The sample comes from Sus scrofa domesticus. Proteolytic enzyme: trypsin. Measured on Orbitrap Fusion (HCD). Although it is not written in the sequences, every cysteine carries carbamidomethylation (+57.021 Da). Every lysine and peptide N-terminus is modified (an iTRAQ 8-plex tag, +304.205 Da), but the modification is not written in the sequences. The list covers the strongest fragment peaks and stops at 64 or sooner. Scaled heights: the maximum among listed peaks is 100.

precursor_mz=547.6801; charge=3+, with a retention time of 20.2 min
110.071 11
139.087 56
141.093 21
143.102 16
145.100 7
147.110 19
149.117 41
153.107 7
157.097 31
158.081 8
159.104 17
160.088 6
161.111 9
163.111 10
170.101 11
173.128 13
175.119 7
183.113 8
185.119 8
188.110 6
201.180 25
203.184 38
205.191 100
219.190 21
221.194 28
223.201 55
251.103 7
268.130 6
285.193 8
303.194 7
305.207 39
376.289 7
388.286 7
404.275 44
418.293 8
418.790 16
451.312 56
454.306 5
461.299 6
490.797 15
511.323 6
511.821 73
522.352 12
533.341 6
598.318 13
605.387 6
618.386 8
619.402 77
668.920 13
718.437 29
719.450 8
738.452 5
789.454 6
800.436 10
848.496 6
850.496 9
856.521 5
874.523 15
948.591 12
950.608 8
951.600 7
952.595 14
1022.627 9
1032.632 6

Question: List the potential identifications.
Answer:
1. VKADPAK	very strong

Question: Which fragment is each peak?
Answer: 305.207 intact tag, 404.275 b1, 418.790 b2^2, 451.312 y1, 454.306 b3^2, 511.821 b4^2, 522.352 y2, 619.402 y3, 1022.627 b4

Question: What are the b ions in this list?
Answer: b1, b2, b3 and b4.